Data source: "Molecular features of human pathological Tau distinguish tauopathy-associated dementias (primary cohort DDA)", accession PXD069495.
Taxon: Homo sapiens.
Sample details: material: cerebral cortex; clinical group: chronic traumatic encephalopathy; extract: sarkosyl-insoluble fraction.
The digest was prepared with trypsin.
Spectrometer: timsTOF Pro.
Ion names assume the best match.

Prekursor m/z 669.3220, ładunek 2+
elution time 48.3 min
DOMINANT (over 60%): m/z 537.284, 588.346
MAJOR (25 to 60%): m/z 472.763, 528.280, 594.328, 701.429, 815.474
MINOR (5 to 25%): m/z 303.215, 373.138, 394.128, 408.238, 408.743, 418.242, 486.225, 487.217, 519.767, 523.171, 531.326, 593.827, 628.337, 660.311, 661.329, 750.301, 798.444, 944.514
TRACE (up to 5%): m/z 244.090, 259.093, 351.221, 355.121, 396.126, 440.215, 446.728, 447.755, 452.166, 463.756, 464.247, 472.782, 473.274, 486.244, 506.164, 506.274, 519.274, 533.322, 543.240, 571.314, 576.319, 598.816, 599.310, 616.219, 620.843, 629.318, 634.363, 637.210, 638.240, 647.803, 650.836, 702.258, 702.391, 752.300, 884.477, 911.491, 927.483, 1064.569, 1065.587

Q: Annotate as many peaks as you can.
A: y2 +KR (303.22), y3 +D (418.24), y4 +I (531.33), y5 +G (588.35), y6 +L (701.43), y6++ (351.22), y7 +N (815.47), y7++ (408.24), y8 +E (944.51), y8++ (472.76), y9++ +E (537.28), y10++ +L (593.83), b3 +C(+47.98)LE (394.13), b4 +E (523.17), b5 +N (637.21), b6 +L (750.30), y5-NH3 (571.31), y7-NH3 (798.44), y8-NH3 (927.48), y8-H2O++ (463.76), y8-NH3++ (464.25), y9-H2O++ (528.28), prec-H2O++ (660.31), internal EE (259.09), internal EEN (373.14), y10++ M+1 (594.33)

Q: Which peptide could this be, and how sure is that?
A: C(+47.98)LEENLGIDKR
Match probability: 90%

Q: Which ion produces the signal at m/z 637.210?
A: m/z 637.210, ion b5, the first 5 residues (CLEEN), charge 1+.

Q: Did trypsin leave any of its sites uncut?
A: 1 (after K10).